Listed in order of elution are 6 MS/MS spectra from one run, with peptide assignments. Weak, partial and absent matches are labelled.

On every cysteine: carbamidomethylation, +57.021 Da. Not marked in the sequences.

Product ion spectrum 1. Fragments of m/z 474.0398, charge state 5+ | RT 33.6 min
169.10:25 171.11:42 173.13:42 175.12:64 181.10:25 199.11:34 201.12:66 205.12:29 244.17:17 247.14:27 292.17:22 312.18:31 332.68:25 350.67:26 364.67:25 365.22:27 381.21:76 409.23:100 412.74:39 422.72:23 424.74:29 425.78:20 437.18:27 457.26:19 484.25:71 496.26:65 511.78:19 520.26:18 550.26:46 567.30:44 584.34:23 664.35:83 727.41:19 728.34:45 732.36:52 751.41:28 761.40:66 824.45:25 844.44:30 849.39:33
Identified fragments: int PA at 169.10 | int LG at 171.11 | y1 at 175.12 | int PT-H2O at 181.10 | int PT at 199.11 | y3++ at 205.12 | b2 at 292.17 | y2 at 312.18 | y6++ at 332.68 | b6++ at 364.67 | y7++ at 381.21 | y3 at 409.23 | y8-H3PO4++ at 422.72 | int PDSH at 437.18 | y4 at 496.26 | b9++ at 520.26 | y5-NH3 at 550.26 | y5 at 567.30 | int PTLGSK at 584.34 | y6 at 664.35 | b6 at 728.34 | y7 at 761.40 | y8-H3PO4 at 844.44
What it could be:
* KYPDSHLPTLGSKT(ph)PPASPHR [0.95]

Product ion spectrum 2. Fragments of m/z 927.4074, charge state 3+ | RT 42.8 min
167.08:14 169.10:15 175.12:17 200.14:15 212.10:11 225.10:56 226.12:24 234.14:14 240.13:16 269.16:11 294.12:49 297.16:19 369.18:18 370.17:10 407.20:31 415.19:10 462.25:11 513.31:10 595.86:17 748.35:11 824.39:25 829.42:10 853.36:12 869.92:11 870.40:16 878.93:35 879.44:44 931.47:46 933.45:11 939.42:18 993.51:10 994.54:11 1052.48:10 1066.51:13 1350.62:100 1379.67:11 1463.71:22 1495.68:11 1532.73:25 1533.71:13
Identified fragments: y2 at 234.14 | b6 at 415.19 | y4 at 462.25 | b11 at 870.40 | y9 at 931.47 | y15 at 1495.68
What it could be:
* AAGGSAPAAESCPSAPAGAST(ph)PTGVDDLSK [0.35]
* AAGGSAPAAESCPSAPAGAS(ph)TPTGVDDLSK [0.20]
* something unlisted [0.45]
Positional isomers that this scan does not fully resolve.

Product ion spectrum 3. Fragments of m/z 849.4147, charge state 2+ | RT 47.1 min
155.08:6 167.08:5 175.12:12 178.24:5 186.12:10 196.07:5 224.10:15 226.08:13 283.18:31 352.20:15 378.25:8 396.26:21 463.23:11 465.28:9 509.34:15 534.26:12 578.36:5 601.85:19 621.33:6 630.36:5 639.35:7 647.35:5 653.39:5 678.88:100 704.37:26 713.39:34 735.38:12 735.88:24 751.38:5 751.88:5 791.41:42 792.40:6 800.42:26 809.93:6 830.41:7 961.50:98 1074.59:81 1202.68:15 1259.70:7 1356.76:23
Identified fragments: int PG at 155.08 | y1 at 175.12 | int GK at 186.12 | int PGK at 283.18 | int PGKL at 396.26 | y5 at 463.23 | int PGKLL at 509.34 | y6 at 534.26 | y13++ at 601.85 | y14++ at 630.36 | b7-H3PO4 at 639.35 | y7 at 647.35 | y15++ at 678.88 | y8 at 704.37 | y16-H3PO4++ at 713.39 | y9 at 791.41 | prec-H3PO4++ at 800.42 | y10-H2O at 830.41 | y11 at 961.50 | y12 at 1074.59 | y13 at 1202.68 | y14 at 1259.70 | y15 at 1356.76
What it could be:
* SSS(ph)PGKLLGSGLAGGSSR [0.90]
* S(ph)SSPGKLLGSGLAGGSSR [0.05]
Positional isomers that this scan does not fully resolve.

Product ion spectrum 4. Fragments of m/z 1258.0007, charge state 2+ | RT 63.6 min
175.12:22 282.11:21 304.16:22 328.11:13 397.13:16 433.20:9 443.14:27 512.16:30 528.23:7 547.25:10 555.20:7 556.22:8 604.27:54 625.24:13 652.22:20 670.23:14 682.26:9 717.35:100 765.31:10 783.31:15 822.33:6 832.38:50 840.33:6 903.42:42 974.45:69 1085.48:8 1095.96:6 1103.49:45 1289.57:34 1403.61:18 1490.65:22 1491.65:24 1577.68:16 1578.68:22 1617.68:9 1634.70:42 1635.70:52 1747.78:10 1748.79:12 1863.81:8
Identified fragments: y1 at 175.12 | y2 at 304.16 | int PDD at 328.11 | y3 at 433.20 | int PDDD at 443.14 | y4 at 547.25 | b6-H3PO4 at 555.20 | int PDDDL at 556.22 | y5 at 604.27 | b7-H3PO4 at 670.23 | y6 at 717.35 | b8-H3PO4 at 783.31 | y7 at 832.38 | b9-H3PO4 at 840.33 | y8 at 903.42 | y9 at 974.45 | y10-H2O at 1085.48 | y10 at 1103.49 | y11 at 1289.57 | y12 at 1403.61 | y13 at 1490.65 | y13 13C at 1491.65 | y14 at 1577.68 | y14 13C at 1578.68 | y15-NH3 at 1617.68 | y15 at 1634.70 | y15 13C at 1635.70 | y16 at 1747.78 | y16 13C at 1748.79
What it could be:
* SAS(ph)PDDDLGSSNWEAADLGNEER [0.90]
* S(ph)ASPDDDLGSSNWEAADLGNEER [0.10]
Positional isomers that this scan does not fully resolve.

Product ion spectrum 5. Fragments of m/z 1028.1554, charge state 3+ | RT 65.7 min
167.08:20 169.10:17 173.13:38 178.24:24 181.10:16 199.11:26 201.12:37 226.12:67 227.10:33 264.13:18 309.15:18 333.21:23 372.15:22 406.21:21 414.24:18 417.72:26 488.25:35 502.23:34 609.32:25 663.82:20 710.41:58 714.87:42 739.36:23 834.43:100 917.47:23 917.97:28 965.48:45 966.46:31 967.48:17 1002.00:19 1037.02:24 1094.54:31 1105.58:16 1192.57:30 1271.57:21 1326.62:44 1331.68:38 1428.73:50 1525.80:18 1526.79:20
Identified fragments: b4 at 372.15 | y7-H2O++ at 417.72 | y13++ at 714.87 | y6 at 739.36 | y7-H2O at 834.43 | y18-H3PO4++ at 917.47 | y18-H3PO4++ 13C at 917.97 | y18++ at 966.46 | y21-H3PO4++ at 1037.02 | y10 at 1105.58 | y12 at 1331.68 | y13 at 1428.73 | y14 at 1525.80
What it could be:
* GGQEVGNAAQAPAPAAS(ph)PPPEGPVLTFQSEK [0.90]

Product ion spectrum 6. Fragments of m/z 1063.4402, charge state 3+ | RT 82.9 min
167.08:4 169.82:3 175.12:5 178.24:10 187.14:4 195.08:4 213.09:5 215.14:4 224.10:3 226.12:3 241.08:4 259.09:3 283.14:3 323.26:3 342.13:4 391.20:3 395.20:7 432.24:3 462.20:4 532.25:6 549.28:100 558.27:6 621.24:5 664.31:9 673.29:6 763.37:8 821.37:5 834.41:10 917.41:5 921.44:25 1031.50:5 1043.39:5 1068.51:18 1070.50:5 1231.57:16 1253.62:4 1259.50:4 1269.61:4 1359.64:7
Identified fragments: y1 at 175.12 | int TL-CO at 187.14 | int DP at 213.09 | int TL at 215.14 | int EE-H2O at 241.08 | int EE at 259.09 | b4 at 395.20 | y4-NH3 at 532.25 | y4 at 549.28 | b5 at 558.27 | y5 at 664.31 | b6 at 673.29 | y6 at 763.37 | y7 at 834.41 | y8 at 921.44 | b10-H3PO4 at 1043.39 | y9 at 1068.51 | y10 at 1231.57 | y11 at 1359.64
What it could be:
* SAVHYDEDS(ph)GSEEETLQYFSAVDPNYR [0.45]
* SAVHYDEDSGS(ph)EEETLQYFSAVDPNYR [0.35]
* SAVHYDEDSGSEEET(ph)LQYFSAVDPNYR [0.20]
Positional isomers that this scan does not fully resolve.

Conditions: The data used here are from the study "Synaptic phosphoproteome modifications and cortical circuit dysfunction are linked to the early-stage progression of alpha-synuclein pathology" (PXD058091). The biological source of the sample is Mus musculus. Conditions of this sample: strain: C57; material: sensorimotor cortex homogenate; treatment: alpha-synuclein preformed fibrils; time: 3 months post-injection; extract: phosphopeptide enrichment (PolyMAC). Digestion of the proteins employed trypsin. Instrument: Orbitrap Fusion Lumos (fragmentation by HCD).